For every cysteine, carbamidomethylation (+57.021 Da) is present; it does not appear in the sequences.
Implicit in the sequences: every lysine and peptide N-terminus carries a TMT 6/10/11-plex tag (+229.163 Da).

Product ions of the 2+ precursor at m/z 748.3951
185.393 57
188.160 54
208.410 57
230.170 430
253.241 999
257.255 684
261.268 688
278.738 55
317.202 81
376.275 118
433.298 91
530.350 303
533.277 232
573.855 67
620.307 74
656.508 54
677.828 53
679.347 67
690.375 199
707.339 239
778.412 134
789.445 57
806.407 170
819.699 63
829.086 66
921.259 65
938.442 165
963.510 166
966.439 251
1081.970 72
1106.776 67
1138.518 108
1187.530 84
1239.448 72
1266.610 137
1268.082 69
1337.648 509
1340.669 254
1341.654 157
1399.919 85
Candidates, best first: {"STDSSVCPGK": 0.99}
Modifications: only the fixed ones
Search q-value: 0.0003
From protein: SUEL-type lectin domain-containing protein (MGAL_10B065918, A0A8B6CG91)
Order not fixed by the main ion series: T2-D3
Interpreted peaks:
185.393 57 ?
188.160 54 ?
208.410 57 ?
230.170 430 cleaved tag
253.241 999 ?
257.255 684 ?
261.268 688 ?
278.738 55 ?
317.202 81 b1
376.275 118 y1
433.298 91 y2
530.350 303 y3
533.277 232 b3
573.855 67 ?
620.307 74 b4
656.508 54 ?
677.828 53 ?
679.347 67 a5
690.375 199 y4
707.339 239 b5
778.412 134 a6
789.445 57 y5
806.407 170 b6
819.699 63 ?
829.086 66 ?
921.259 65 ?
938.442 165 a7
963.510 166 y7
966.439 251 b7
1081.970 72 ?
1106.776 67 ?
1138.518 108 ?
1187.530 84 ?
1239.448 72 ?
1266.610 137 ?
1268.082 69 ?
1337.648 509 ?
1340.669 254 ?
1341.654 157 ?
1399.919 85 ?

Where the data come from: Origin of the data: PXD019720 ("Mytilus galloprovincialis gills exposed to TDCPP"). The sample under study is from Mytilus galloprovincialis. Protease: trypsin. Which instrument? LTQ Orbitrap Elite.